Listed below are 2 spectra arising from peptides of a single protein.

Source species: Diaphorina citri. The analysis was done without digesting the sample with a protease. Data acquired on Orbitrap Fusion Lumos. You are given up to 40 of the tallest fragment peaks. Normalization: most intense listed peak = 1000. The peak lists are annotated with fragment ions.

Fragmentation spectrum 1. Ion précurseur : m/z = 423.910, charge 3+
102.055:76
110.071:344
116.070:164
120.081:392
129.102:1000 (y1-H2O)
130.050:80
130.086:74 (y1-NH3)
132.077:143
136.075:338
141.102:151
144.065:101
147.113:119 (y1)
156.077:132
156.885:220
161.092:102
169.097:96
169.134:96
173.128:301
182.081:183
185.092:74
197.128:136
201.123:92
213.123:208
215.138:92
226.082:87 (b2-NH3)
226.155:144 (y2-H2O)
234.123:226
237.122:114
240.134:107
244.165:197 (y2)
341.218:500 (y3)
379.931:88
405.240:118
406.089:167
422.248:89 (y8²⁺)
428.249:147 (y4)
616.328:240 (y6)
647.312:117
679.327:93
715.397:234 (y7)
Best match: NQALKVSTSPPK (0.99)

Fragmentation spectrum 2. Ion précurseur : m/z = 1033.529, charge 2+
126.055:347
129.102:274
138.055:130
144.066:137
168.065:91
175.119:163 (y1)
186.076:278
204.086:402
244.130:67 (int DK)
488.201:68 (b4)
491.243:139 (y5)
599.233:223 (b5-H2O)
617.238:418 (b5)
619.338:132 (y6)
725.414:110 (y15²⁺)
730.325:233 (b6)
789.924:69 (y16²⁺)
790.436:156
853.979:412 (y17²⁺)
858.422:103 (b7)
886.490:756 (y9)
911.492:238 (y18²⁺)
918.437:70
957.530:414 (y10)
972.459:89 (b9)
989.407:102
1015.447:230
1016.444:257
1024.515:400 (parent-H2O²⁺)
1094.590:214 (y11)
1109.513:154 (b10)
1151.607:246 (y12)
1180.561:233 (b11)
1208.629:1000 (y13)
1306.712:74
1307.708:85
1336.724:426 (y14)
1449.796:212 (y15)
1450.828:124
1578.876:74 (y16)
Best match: [Acetyl]-SDDKELKGGHAPAVKAGGMR (0.99)

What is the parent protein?
Death-associated protein 1 (LOC103518836, A0A1S3DJB6).

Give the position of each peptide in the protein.
SDDKELKGGHAPAVKAGGMR (2-21), NQALKVSTSPPK (41-52).

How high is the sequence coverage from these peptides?
32 of 99 amino acid residues (32%).